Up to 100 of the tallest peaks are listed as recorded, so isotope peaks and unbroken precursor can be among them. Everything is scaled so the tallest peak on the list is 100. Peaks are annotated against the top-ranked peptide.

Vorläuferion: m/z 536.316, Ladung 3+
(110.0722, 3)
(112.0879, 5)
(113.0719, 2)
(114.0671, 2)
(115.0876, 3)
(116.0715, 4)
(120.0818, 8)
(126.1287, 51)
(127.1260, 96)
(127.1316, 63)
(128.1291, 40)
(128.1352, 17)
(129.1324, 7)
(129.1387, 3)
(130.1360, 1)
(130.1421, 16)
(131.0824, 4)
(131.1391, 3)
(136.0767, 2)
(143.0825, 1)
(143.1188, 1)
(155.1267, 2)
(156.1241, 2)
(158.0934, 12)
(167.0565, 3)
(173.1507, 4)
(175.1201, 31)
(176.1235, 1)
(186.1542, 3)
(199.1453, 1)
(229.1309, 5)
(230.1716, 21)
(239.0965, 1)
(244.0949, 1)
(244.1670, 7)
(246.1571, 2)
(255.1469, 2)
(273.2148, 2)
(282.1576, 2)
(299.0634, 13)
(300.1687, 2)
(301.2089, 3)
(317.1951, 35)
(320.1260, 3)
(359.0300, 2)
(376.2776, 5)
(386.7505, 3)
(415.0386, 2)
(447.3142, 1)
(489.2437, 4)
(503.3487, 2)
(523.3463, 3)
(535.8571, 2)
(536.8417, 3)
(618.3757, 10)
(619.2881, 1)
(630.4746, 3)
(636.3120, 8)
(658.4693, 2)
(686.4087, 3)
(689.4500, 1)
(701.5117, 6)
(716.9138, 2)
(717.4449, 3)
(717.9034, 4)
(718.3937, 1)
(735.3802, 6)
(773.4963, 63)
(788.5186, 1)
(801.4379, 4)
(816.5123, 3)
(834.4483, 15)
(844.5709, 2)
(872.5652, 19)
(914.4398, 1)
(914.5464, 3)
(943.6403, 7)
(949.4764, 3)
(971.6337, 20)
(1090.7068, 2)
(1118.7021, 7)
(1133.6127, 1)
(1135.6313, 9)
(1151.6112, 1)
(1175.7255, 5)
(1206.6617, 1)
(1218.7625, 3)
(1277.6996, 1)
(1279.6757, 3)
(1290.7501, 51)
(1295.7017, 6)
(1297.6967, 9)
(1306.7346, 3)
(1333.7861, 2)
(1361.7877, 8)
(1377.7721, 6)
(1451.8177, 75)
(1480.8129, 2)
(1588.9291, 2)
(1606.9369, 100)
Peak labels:
175.1201	y1
246.1571	y2
317.1951	y3
489.2437	y5
636.3120	y6
735.3802	y7
834.4483	y8
949.4764	y9
1306.7346	y10
301.2089	b1
658.4693	b2
773.4963	b3
872.5652	b4
971.6337	b5
1118.7021	b6
1175.7255	b7
1290.7501	b8
1361.7877	b9
716.9138	b10^2
158.0934	y1-NH3
229.1309	y2-NH3
300.1687	y3-NH3
619.2881	y6-NH3
273.2148	a1
630.4746	a2
844.5709	a4
943.6403	a5
1090.7068	a6
1333.7861	a9
1606.9369	parent
115.0876	int(AA-CO)
143.0825	int(AA)
199.1453	int(VV)
244.0949	int(GDA)
320.1260	int(FGD)
112.0879	R-NH3 immonium
120.0818	F immonium
230.1716	intact tag
126.1287	tag reporter
127.1260	tag reporter
127.1316	tag reporter
128.1291	tag reporter
128.1352	tag reporter
129.1324	tag reporter
129.1387	tag reporter
130.1360	tag reporter
130.1421	tag reporter
131.1391	tag reporter
176.1235	y1 iso1
Assignment: [+229.1629]-AK[+229.1629]DVVFGDAAR
P(correct): 99%
Intensity explained: 76%
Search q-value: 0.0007
Source protein: Chaperonin GroEL (groEL, Q0KDR7)
Residues: 3-13
Precursor neutral mass: 1605.926 Da
Specificity: one end was not made by the enzyme

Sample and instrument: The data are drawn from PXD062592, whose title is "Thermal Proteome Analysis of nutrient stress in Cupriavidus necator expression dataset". Organism of origin: Cupriavidus necator H16. Sample conditions: strain: H16; material: cells. Digest: trypsin. The instrument used was Q Exactive. Processing: isotope clusters collapsed and converted to charge 1; other peaks left as measured.